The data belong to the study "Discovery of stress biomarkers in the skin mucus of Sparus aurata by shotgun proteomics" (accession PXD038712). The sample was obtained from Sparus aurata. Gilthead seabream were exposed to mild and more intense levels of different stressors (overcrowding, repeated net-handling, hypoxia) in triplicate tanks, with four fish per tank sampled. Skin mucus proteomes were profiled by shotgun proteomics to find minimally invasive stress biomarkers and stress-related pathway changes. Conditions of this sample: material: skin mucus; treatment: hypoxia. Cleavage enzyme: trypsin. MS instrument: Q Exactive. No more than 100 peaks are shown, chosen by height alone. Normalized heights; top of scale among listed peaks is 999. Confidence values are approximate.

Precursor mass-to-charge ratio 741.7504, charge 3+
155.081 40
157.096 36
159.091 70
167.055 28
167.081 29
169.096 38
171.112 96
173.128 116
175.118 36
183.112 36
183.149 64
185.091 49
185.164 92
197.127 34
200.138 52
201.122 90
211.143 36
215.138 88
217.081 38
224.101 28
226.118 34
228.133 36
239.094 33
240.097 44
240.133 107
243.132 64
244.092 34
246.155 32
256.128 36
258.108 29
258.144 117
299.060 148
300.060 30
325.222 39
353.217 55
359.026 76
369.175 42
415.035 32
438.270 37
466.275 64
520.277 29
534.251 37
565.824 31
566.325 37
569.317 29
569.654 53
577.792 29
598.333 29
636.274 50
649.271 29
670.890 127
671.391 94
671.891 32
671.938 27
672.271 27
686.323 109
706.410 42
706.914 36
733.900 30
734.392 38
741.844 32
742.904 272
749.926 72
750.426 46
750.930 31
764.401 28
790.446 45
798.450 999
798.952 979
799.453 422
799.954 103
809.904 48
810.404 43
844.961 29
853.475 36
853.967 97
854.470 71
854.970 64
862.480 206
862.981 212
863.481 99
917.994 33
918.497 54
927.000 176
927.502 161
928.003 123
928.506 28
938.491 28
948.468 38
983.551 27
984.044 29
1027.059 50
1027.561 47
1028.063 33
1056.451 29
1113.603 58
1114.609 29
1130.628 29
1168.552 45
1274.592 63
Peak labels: 175.118 = y1, 466.275 = y4, 764.401 = y7, 1130.628 = y10, 565.824 = y10++, 670.890 = y12++, 706.410 = y13++, 749.926 = y14++, 798.450 = y15++, 862.480 = y16++, 927.000 = y17++, 983.551 = y18++, 1027.059 = y19++, 171.112 = b2, 258.144 = b3, 1113.603 = y10-NH3, 853.475 = y16-H2O++, 853.967 = y16-NH3++, 917.994 = y17-H2O++, 240.133 = b3-H2O, 353.217 = b4-H2O, 157.096 = int. PS-CO, 167.081 = int. PS-H2O, 169.096 = int. AP, 173.128 = int. LS-CO, 183.112 = int. LS-H2O, 183.149 = int. PL-CO, 185.091 = int. PS, 201.122 = int. LS, 211.143 = int. PL, 215.138 = int. LE-CO, 226.118 = int. QP, 240.097 = int. EQ-H2O, 243.132 = int. LE, 256.128 = int. PSA, 258.108 = int. EQ, 566.325 = y10++ iso1, 671.391 = y12++ iso1, 671.891 = y12++ iso2, 706.914 = y13++ iso1, 750.426 = y14++ iso1, 750.930 = y14++ iso2, 798.952 = y15++ iso1, 799.453 = y15++ iso2, 799.954 = y15++ iso3, 854.470 = y16-NH3++ iso1, 854.970 = y16-NH3++ iso2, 862.981 = y16++ iso1, 863.481 = y16++ iso2, 918.497 = y17-H2O++ iso1, 927.502 = y17++ iso1, 928.003 = y17++ iso2, 928.506 = y17++ iso3, 1027.561 = y19++ iso1, 1028.063 = y19++ iso2, 1114.609 = y10-NH3 iso1
Putative peptide: GLSLEQPSAPLPLRPSNPPPR (0.90)
Calculated monoisotopic mass: 2222.2172 Da | Precursor error: +5.5 ppm | Intensity explained: 74% | Backbone bonds with an ion: 12 of 20 | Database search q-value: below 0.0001 | Protein match: Multivesicular body subunit 12A (mvb12a, A0A671WEV6) | Location: 212-232 | Taxon: Sparus aurata | Neutral mass: 2222.229 Da | Order not fixed by the main ion series: G1-L2, P10-L11, P12-R14, P15-N17